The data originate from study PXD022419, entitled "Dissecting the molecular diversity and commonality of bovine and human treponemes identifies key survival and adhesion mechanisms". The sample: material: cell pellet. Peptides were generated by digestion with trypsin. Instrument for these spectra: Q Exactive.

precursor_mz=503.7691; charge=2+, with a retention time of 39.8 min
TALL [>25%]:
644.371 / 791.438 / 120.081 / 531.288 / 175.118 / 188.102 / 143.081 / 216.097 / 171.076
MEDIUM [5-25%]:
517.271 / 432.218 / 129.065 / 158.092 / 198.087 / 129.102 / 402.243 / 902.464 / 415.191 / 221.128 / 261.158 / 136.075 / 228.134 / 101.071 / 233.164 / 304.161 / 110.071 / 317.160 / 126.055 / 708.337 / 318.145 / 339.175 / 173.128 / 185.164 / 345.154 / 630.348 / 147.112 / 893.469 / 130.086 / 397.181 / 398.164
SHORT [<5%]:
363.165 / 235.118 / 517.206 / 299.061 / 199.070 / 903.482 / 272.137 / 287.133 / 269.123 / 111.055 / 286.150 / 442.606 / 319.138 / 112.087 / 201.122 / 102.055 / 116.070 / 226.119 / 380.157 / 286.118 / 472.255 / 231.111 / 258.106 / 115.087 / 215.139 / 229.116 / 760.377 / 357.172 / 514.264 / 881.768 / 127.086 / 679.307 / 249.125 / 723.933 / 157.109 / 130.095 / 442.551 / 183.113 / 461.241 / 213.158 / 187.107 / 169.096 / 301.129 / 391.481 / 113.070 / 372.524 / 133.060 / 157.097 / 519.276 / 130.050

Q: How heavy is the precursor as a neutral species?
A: Neutral mass = 2 × (m/z − 1.00728) = 1005.524 Da.

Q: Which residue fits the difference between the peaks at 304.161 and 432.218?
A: The peaks are 128.057 apart, matching glutamine (Q) with residue mass 128.059.

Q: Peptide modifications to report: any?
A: Nope.

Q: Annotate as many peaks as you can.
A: y5+ at 644.371, y6+ at 791.438, imm F at 120.081, y4+ at 531.288, y1+ at 175.118, a2+ at 188.102, b2+ at 216.097, y3+ at 432.218, y1-NH3+ at 158.092, b2-H2O+ at 198.087, y3-NH3+ at 415.191, int. FL at 261.158, int. VQ at 228.134, imm Q at 101.071, int. FL-CO at 233.164, y2+ at 304.161, int. LV-CO at 185.164, b3-H2O+ at 345.154, b3+ at 363.165, b2-NH3+ at 199.070, y2-NH3+ at 287.133, y2-H2O+ at 286.150, imm R-NH3 at 112.087, imm E at 102.055, int. QE at 258.106, y4-NH3+ at 514.264, y1-H2O+ at 157.109, int. LV at 213.158

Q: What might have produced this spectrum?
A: {"NTFLVQER": "99%"}